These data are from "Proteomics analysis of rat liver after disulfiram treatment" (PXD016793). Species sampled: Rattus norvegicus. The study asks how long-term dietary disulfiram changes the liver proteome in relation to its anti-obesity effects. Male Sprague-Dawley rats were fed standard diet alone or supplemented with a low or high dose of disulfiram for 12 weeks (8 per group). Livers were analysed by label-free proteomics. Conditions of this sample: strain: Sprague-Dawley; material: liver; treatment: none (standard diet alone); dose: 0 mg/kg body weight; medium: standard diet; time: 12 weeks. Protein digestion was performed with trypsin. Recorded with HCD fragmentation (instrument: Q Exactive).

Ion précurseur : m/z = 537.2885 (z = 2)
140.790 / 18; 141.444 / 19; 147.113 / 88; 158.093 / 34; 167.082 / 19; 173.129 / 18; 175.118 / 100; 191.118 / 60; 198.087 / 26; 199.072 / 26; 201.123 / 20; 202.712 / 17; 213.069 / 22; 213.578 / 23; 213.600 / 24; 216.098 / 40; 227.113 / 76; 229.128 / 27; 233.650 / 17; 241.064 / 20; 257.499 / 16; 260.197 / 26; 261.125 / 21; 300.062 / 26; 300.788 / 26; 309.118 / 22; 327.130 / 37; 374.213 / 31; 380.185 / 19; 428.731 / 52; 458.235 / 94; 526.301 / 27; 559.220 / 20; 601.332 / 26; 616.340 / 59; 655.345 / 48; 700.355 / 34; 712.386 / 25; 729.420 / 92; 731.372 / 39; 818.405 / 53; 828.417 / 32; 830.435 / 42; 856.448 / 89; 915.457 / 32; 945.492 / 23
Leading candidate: SRVDIEQAR - 99%
Precursor error: -0.1 ppm
Explained intensity: 33%
Cleavages seen: 6 of 8
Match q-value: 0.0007
Residues whose order the peaks leave open: S1-R2, I5-E6
Labelled peaks: 158.093 [y(1)-NH3], 175.118 [y(1)], 227.113 [b(2)-NH3], 229.128 [y(2)-NH3], 374.213 [y(3)], 458.235 [b(4)], 616.340 [y(5)], 700.355 [b(6)], 731.372 [y(6)], 828.417 [b(7)], 830.435 [y(7)]